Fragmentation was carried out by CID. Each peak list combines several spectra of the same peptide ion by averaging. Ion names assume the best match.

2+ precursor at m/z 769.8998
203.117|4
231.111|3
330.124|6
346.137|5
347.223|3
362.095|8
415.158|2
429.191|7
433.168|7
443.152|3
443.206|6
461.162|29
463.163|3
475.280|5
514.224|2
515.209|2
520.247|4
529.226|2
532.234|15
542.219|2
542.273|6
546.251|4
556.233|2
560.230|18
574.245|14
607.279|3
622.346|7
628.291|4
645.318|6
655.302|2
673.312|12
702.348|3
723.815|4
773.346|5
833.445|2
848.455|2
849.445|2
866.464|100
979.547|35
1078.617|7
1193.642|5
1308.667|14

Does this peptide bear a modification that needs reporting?
No modification to report.

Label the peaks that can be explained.
203.117 a2
231.111 b2
330.124 DDV internal
346.137 b3
347.223 y3
362.095 MDD internal
433.168 a4
443.152 b4-H2O
443.206 DDVL internal
461.162 b4
475.280 y4
520.247 PFFQ internal
532.234 a5
542.219 b5-H2O
560.230 b5
607.279 PFFQS internal
622.346 y5
645.318 a6
655.302 b6-H2O
673.312 b6
848.455 y7-H2O
849.445 y7-NH3
866.464 y7
979.547 y8
1078.617 y9
1193.642 y10
1308.667 y11

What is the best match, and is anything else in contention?
VMDDVLPFFQSLK (confidence 0.99)

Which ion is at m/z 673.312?
m/z 673.312 is b6: the first 6 residues (VMDDVL), charge 1+.

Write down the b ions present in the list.
b2, b3, b4, b5 and b6.